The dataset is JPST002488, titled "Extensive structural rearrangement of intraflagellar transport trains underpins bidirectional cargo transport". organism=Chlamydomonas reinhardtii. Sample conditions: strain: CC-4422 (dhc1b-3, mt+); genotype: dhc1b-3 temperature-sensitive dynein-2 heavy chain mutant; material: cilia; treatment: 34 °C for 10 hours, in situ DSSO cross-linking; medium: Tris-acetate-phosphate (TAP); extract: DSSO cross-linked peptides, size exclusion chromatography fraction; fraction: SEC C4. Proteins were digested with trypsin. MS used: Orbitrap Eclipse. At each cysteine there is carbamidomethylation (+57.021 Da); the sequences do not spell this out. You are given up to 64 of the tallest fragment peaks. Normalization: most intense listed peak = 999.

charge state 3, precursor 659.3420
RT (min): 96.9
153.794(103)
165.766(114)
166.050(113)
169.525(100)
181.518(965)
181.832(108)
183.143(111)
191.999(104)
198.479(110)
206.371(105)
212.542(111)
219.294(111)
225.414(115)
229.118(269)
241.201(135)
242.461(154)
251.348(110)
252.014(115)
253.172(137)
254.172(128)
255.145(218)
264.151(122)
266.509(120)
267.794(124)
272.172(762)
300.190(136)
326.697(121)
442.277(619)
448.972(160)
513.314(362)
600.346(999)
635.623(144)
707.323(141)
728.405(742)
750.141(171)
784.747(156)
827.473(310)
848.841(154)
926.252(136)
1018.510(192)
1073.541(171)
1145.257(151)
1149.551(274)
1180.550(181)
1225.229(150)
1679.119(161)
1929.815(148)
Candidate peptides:
1. LDVIESFVDMVQSAGIPR (0.99)
Mods: none; Molecular formula: C87H142N22O28S; Mass error: -2.2 ppm; Bonds covered: 9 of 17; Taxon: Chlamydomonas reinhardtii; Precursor neutral mass: 1975.004 Da
Fragment matches: 272.172 is y2; 442.277 is y4; 513.314 is y5; 600.346 is y6; 728.405 is y7; 827.473 is y8; 1073.541 is y10; 229.118 is b2; 1018.510 is b9; 1149.551 is b10; 255.145 is y2-NH3; 300.190 is a3